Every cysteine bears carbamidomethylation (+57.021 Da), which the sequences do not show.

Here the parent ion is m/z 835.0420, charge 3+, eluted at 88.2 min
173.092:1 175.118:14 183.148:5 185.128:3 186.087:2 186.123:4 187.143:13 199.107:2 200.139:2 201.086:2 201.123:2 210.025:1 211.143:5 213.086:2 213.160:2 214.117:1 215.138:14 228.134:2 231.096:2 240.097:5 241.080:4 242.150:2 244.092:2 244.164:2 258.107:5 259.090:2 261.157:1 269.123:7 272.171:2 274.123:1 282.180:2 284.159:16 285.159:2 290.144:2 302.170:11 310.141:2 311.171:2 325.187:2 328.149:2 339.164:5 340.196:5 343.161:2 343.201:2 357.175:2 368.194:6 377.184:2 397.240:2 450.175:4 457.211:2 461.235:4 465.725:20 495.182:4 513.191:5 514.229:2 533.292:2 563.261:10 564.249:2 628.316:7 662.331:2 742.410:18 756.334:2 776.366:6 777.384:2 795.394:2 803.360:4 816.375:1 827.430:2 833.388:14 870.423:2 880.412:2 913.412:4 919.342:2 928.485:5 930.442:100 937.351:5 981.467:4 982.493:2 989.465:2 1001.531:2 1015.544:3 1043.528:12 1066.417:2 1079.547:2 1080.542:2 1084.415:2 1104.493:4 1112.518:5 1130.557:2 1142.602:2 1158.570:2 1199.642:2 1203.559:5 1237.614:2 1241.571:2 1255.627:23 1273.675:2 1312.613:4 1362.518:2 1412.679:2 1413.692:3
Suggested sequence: EEANSYQDFYGGVIPGNVLCDR (99%)
Chemical formula: C108H159N29O38S
Mass error: -3.2 ppm
Bonds covered: 14 of 21
Protein: Proteasome subunit alpha type (PANT1444_LOCUS3199, A0A7S0E4D6)
Precursor neutral mass: 2502.104 Da
Order not shown by the fragments: A3-D8, Y10-G11
Annotated peaks:
y8	930.442
y8^2	465.725
y1	175.118
y7	833.388
y9	1043.528
y4	563.261
int PGN	269.123
int PGNV	368.194
y6	776.366
int IP-CO	183.148
b5-H2O	513.191
b8	937.351
int IP	211.143
y3	450.175
y8-NH3	913.412
int NV-CO	186.123
b2-H2O	241.080
y11	1199.642
b9	1084.415
int QD	244.092
int VI	213.160
a2	231.096
y5	662.331
b8-H2O	919.342
y10	1142.602
int EA	201.086
b9-H2O	1066.417
int AN	186.087
y8-NH3^2	457.211
int YGGV	377.184
b2	259.090
y2	290.144
int NV	214.117
int EA-CO	173.092
int LC	274.123
y7-NH3	816.375

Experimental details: The sample derives from Phaeocystis antarctica. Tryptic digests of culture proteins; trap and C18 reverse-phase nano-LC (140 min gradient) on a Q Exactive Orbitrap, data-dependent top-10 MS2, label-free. Enzyme used for proteolysis: trypsin. Recorded on Q Exactive.